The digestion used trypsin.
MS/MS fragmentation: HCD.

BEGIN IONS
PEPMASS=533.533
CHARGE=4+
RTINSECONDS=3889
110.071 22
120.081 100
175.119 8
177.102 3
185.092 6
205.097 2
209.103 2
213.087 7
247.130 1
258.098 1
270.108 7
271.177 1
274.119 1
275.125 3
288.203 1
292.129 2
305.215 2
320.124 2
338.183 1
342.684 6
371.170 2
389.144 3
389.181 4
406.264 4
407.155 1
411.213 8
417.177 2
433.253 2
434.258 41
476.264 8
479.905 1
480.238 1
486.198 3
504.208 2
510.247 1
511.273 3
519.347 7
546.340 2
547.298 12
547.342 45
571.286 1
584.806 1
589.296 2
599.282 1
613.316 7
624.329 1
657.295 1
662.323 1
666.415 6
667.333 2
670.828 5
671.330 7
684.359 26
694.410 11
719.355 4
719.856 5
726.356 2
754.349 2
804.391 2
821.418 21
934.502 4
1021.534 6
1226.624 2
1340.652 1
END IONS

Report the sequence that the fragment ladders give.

Precursor m/z 533.533 at 4+ works out to 2130.103 Da neutral mass.

Series: y; read from: C-terminus; start: water plus a proton (19.018):
y1 175.119: +156.101 = R
y2 288.203: +113.084 = L/I
y4 476.264: +188.061 = possibly G + M, or S + T
y5 547.298: +71.034 = A
y6 684.359: +137.061 = H
y7 821.418: +137.059 = H
y8 934.502: +113.084 = L/I
y9 1021.534: +87.032 = S
y ion 1340.652: +319.118 = residues left unassigned
Delta mass, final y ion to intact peptide (MH+): 790.46 = residues left unassigned

b ions in order from the N-terminus, measured from a proton (1.007):
b1 434.258: +433.251 = E with the terminal +304.21
b2 547.342: +113.084 = L/I
b3 694.410: +147.068 = F

From b 694.410, y 1340.652 and the neutral mass: 97.06 = P

Result: [+304.2071]-ELFP[319.118]SLHHA[188.061]LR, incomplete where a mass is shown. Any L could be I.

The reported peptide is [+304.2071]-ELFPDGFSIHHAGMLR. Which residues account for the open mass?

The gap of 319.118 is DGF, calculated 319.117.
The gap of 188.061 is GM, calculated 188.062.
The peptide's calculated mass is 2130.101 Da.

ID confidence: 99%
Labelled peaks:
- 175.119: y1
- 288.203: y2
- 476.264: y4
- 547.298: y5
- 684.359: y6
- 342.684: y6²⁺
- 821.418: y7
- 411.213: y7²⁺
- 934.502: y8
- 1021.534: y9
- 511.273: y9²⁺
- 584.806: y10²⁺
- 613.316: y11²⁺
- 1340.652: y12
- 670.828: y12²⁺
- 719.355: y13²⁺
- 479.905: y13³⁺
- 434.258: b1
- 547.342: b2
- 694.410: b3
- 271.177: y2-NH3
- 667.333: y6-NH3
- 804.391: y7-NH3
- 662.323: y12-NH3²⁺
- 406.264: a1
- 519.347: a2
- 666.415: a3
- 177.102: int GF-CO
- 185.092: int PD-CO
- 205.097: int GF
- 209.103: int HA
- 213.087: int PD
- 247.130: int HH-CO
- 270.108: int PDG
- 274.119: int GFS-H2O
- 275.125: int HH
- 292.129: int GFS
- 320.124: int DGF
- 338.183: int SIH
- 407.155: int DGFS
- 417.177: int FPDG
- 504.208: int PDGFS
- 110.071: imm(H)
- 120.081: imm(F)
- 305.215: intact tag
- 480.238: y13³⁺ 13C
- 671.330: y12²⁺ 13C
- 719.856: y13²⁺ 13C